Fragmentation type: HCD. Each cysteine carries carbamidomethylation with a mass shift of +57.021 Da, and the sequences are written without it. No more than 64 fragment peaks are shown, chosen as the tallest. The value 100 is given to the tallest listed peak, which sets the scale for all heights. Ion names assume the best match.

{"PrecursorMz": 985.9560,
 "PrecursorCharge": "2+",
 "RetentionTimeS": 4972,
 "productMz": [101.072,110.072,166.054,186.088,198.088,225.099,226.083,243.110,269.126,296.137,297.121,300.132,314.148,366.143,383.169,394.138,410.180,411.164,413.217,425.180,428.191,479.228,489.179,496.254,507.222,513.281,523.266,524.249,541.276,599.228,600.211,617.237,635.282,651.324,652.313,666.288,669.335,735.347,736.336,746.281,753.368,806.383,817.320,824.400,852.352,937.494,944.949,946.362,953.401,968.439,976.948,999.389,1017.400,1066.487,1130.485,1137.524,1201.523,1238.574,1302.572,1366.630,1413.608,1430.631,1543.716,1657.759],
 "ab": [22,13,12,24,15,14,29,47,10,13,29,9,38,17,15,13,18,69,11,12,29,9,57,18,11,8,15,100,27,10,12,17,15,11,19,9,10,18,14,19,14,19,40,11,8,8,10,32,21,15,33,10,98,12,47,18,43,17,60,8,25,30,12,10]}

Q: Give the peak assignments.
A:
a1: 101.072
imm(H): 110.072
y1: 166.054
internal-NA: 186.088
b2-H2O: 225.099
b2-NH3: 226.083
b2: 243.110
b3-H2O: 296.137
b3-NH3: 297.121
internal-NAN: 300.132
b3: 314.148
b4-H2O: 410.180
b4-NH3: 411.164
internal-NANL: 413.217
y4-CH4SO: 425.180
b4: 428.191
y4: 489.179
a5: 513.281
b5-H2O: 523.266
b5-NH3: 524.249
b5: 541.276
y5-H2O: 599.228
y5-NH3: 600.211
y5: 617.237
b6-H2O: 651.324
b6-NH3: 652.313
b6: 669.335
y6: 746.281
y7: 817.320
b8-NH3: 824.400
y8: 946.362
y9-CH4SO: 953.401
precursor-H2O++: 976.948
y9-H2O: 999.389
y9: 1017.400
y10-CH4SO: 1066.487
y10: 1130.485
y11-CH4SO: 1137.524
y11: 1201.523
y12-CH4SO: 1238.574
y12: 1302.572
y13-CH4SO: 1366.630
y13-NH3: 1413.608
y13: 1430.631
y14: 1543.716
y15: 1657.759

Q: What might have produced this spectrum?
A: QNANLQTAIAEAEQHGEM[+15.9949]
How sure: confident, 99%

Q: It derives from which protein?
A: Keratin, type II cytoskeletal 3 (KRT3, P12035), residues 438 to 455.

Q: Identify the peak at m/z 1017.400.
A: The ion y9 gives the peak at m/z 1017.400; it corresponds to the last 9 residues (AEAEQHGEM), charge 1+.

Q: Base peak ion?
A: m/z 524.249 is assigned as b5-NH3, that is, the first 5 residues (QNANL), charge 1+ after loss of ammonia.

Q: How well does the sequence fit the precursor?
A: The calculated m/z is 985.9473, so the error is +8.9 ppm.